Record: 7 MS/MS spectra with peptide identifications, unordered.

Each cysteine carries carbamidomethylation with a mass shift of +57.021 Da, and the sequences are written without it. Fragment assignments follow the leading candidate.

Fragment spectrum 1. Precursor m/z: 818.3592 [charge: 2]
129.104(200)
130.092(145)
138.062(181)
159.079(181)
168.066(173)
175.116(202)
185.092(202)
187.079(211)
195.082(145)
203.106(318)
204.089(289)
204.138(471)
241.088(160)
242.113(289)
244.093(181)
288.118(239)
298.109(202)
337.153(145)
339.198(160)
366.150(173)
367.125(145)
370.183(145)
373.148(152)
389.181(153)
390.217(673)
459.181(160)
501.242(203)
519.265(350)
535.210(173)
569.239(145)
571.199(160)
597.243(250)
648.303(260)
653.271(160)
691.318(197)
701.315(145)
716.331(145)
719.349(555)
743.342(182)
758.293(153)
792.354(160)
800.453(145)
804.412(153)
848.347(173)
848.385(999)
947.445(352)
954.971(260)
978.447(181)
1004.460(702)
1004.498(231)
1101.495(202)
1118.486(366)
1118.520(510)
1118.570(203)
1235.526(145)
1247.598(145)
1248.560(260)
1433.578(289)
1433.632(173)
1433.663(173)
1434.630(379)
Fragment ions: 204.138 (y2 +GK), 390.217 (y3 +W), 519.265 (y4 +E), 648.303 (y5 +E), 719.349 (y6 +A), 848.385 (y7 +E), 947.445 (y8 +V), 1004.460 (y9 +G), 1118.520 (y10 +N), 1433.632 (y13 +GEE), 203.106 (b2 +TT), 129.104 (y1-H2O), 501.242 (y4-H2O), 701.315 (y6-H2O), 1101.495 (y10-NH3), 185.092 (b2-H2O), 242.113 (b3-H2O), 159.079 (internal TG), 244.093 (internal EN)
Peptide candidates:
#1 TTGEENGVEAEEWGK: 99%
Calculated monoisotopic mass: 1634.7060 Da
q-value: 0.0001
Protein: Dynamin-1-like protein (DNM1L, O00429)
Position in protein: 78-92
Protein's organism: Homo sapiens

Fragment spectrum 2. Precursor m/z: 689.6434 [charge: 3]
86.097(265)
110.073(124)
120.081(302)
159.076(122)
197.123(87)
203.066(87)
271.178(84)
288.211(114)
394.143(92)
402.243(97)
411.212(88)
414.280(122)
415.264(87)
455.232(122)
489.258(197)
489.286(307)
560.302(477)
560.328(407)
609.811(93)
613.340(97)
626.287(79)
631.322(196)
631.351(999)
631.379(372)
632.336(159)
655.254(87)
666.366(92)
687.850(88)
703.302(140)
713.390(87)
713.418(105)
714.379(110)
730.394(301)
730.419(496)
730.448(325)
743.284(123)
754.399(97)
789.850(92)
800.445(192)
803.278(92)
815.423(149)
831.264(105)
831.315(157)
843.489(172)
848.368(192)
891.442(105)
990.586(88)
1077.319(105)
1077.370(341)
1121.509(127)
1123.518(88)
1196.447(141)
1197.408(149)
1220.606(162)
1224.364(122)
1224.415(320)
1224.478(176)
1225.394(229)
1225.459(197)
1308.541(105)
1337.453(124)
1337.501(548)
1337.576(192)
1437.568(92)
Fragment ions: 402.243 (y3 +NLR), 489.286 (y4 +S), 631.351 (y6 +AA), 730.419 (y7 +V), 843.489 (y8 +I), 990.586 (y9 +F), 1077.370 (b9), 1224.415 (b10 +F), 1337.501 (b11 +I), 271.178 (y2-NH3), 613.340 (y6-H2O), 713.390 (y7-NH3), 609.811 (y11-H2O++), 203.066 (a2), 394.143 (internal MDF), 86.097 (L/I immonium), 110.073 (H immonium), 120.081 (F immonium)
Peptide candidates:
#1 DDDSNFHMDFIVAASNLR: 90%
Calculated monoisotopic mass: 2065.9164 Da
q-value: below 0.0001
Protein: Ubiquitin-like modifier-activating enzyme 1 (UBA1, P22314)
Position in protein: 852-869
Protein's organism: Homo sapiens

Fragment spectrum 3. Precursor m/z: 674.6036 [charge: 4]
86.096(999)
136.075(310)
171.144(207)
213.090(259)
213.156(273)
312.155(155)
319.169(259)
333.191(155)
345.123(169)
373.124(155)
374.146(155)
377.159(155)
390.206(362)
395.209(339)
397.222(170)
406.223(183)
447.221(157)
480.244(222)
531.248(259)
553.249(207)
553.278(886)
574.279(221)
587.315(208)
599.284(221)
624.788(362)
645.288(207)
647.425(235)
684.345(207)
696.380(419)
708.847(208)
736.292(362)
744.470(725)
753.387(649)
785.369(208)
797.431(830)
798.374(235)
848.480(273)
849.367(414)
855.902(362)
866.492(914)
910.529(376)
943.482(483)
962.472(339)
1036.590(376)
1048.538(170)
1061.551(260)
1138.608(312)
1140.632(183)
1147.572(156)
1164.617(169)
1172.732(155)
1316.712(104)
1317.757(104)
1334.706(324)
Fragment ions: 333.191 (y2 +WK), 696.380 (y5 +YVT), 797.431 (y6 +T), 1138.608 (y9 +DIL), 736.292 (b6), 849.367 (b7 +I), 962.472 (b8 +I), 1061.551 (b9 +V), 390.206 (y6-H2O++), 1316.712 (y11-H2O), 312.155 (internal PVD), 599.284 (internal PDCII), 86.096 (L/I immonium), 136.075 (Y immonium)
Peptide candidates:
#1 YSPDCIIIVVSNPVDILTYVTWK: 90%
Calculated monoisotopic mass: 2694.3979 Da
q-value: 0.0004
Protein: L-lactate dehydrogenase B chain (LDHB, P07195)
Position in protein: 128-150
Protein's organism: Homo sapiens

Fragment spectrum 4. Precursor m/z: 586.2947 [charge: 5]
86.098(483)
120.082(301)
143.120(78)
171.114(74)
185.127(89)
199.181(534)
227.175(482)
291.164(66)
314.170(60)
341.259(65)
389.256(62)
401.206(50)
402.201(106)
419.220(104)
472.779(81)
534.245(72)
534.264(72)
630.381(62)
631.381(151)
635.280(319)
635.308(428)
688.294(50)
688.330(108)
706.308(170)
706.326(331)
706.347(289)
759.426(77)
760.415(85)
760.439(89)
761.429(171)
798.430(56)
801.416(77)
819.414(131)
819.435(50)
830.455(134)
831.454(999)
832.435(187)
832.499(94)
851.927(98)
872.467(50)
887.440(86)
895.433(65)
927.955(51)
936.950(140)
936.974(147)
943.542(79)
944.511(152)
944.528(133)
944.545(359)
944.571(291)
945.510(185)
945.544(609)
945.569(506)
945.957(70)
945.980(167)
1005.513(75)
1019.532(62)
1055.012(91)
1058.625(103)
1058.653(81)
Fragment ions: 291.164 (y3 +GSK), 419.220 (y4 +Q), 534.245 (y5 +D), 635.308 (y6 +T), 706.326 (y7 +A), 819.414 (y8 +L), 171.114 (b2 +VA), 851.927 (b16++), 895.433 (b17++ +S), 945.980 (b18++ +T), 1055.012 (b20++ +FA), 402.201 (y4-NH3), 688.330 (y7-H2O), 801.416 (y8-H2O), 401.206 (y8-H2O++), 1019.532 (y10-H2O), 936.974 (b18-H2O++), 143.120 (a2), 86.098 (L/I immonium), 120.082 (F immonium)
Peptide candidates:
#1 VANDNAPEHALRPGFLSTFALATDQGSK: 90%
Calculated monoisotopic mass: 2926.4573 Da
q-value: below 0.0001
Protein: Ragulator complex protein LAMTOR3 (LAMTOR3, Q9UHA4)
Position in protein: 35-62
Protein's organism: Homo sapiens

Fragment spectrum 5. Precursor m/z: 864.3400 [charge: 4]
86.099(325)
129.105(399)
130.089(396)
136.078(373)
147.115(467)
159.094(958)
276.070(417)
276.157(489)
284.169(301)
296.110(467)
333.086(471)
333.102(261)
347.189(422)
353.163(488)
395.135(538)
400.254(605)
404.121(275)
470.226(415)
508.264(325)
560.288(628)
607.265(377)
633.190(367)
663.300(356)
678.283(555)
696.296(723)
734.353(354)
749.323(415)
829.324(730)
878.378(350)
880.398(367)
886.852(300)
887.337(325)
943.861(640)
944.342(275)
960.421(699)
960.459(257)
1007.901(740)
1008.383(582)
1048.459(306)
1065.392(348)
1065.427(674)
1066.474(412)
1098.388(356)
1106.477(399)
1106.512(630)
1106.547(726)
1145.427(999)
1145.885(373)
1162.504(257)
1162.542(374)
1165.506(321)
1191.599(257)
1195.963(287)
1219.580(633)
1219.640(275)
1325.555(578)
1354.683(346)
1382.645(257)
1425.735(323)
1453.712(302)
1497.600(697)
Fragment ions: 147.115 (y1 +K), 400.254 (y4 +PGV), 560.288 (y5 +C), 960.459 (y8 +ERD), 1162.504 (y10 +SD), 663.300 (y11++ +Y), 749.323 (y13++ +GD), 829.324 (y14++ +C), 886.852 (y15++ +D), 943.861 (y16++ +N), 1007.901 (y18++ +GA), 1065.427 (y19++ +D), 1145.427 (y20++ +C), 696.296 (b6), 880.398 (b8 +PS), 1066.474 (b9 +W), 1325.555 (b11 +VC), 1497.600 (b13 +DG), 607.265 (b5-H2O), 678.283 (b6-H2O), 1048.459 (b9-H2O), 333.086 (internal CDG), 86.099 (L/I immonium), 136.078 (Y immonium), 159.094 (W immonium)
Peptide candidates:
#1 TSLCYAPSWVCDGANDCGDYSDERDCPGVK: 99%
Calculated monoisotopic mass: 3453.3642 Da
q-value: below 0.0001
Protein: Prolow-density lipoprotein receptor-related protein 1 (LRP1, Q07954)
Position in protein: 2663-2692
Protein's organism: Homo sapiens

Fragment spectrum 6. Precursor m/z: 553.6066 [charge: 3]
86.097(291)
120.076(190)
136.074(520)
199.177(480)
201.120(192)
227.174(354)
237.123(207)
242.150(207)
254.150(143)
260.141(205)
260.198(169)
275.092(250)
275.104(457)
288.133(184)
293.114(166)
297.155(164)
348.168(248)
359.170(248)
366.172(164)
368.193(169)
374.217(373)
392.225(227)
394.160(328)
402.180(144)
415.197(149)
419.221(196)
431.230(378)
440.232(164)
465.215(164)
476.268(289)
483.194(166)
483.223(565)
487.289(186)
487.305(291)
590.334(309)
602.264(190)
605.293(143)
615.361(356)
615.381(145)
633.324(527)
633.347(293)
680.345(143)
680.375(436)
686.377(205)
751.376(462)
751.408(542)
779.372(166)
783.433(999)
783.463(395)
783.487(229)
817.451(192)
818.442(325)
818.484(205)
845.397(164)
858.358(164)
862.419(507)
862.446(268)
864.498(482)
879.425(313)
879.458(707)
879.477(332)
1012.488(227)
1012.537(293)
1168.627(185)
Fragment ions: 374.217 (y3 +AQR), 487.305 (y4 +L), 615.361 (y5 +Q), 783.433 (y7 +PA), 392.225 (y7++), 1012.537 (y10 +GGD), 1168.627 (y12 +GV), 633.324 (y13++ +P), 293.114 (b2 +[Acetyl]-SY), 394.160 (b3 +T), 275.104 (b2-H2O), 858.358 (b9-H2O), 366.172 (a3), 254.150 (internal PGV), 297.155 (internal PAQ), 368.193 (internal PGVGG), 483.223 (internal PGVGGD), 86.097 (L/I immonium), 136.074 (Y immonium)
Peptide candidates:
#1 [Acetyl]-SYTPGVGGDPAQLAQR: 99%
Calculated monoisotopic mass: 1657.8060 Da
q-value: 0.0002
Protein: Syntaxin-7 (STX7, O15400)
Position in protein: 2-17
Protein's organism: Homo sapiens

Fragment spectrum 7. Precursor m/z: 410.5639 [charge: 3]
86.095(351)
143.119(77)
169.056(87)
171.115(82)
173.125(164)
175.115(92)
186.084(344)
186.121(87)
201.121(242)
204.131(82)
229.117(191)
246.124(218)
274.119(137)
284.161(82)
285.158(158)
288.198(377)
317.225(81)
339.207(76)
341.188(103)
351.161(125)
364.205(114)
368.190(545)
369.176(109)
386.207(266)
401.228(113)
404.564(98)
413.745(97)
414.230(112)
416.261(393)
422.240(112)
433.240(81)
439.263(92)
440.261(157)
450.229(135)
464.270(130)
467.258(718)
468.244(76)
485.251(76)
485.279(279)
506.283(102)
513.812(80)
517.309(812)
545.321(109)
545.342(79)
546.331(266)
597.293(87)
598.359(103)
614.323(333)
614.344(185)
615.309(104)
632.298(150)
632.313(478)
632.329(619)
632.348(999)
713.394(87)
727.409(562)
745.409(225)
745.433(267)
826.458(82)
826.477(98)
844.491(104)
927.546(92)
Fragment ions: 288.198 (y2 +IR), 416.261 (y3 +Q), 517.309 (y4 +T), 632.329 (y5 +D), 745.409 (y6 +L), 844.491 (y7 +V), 186.084 (b2 +AN), 285.158 (b3 +V), 386.207 (b4 +T), 485.279 (b5 +V), 598.359 (b6 +L), 713.394 (b7 +D), 614.323 (y5-H2O), 615.309 (y5-NH3), 727.409 (y6-H2O), 364.205 (y6-H2O++), 826.477 (y7-H2O), 413.745 (y7-H2O++), 414.230 (y7-NH3++), 464.270 (y8-H2O++), 368.190 (b4-H2O), 369.176 (b4-NH3), 467.258 (b5-H2O), 468.244 (b5-NH3), 404.564 (prec-H2O+++), 229.117 (internal LD), 86.095 (L/I immonium)
Peptide candidates:
#1 ANVTVLDTQIR: 99%
Calculated monoisotopic mass: 1228.6776 Da
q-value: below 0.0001
Protein: Myoferlin (MYOF, Q9NZM1)
Position in protein: 713-723
Protein's organism: Homo sapiens

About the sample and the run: Taxonomy: Homo sapiens. Deep one-shot shotgun proteome profiling of an adult human dermal fibroblast cell line using a two-meter monolithic silica C18 capillary column without prefractionation. Triplicate measurements were merged to build a customised protein database for a project on iPS cells. Peptides were generated by digestion with trypsin. Mass spectrometer: TripleTOF 5600.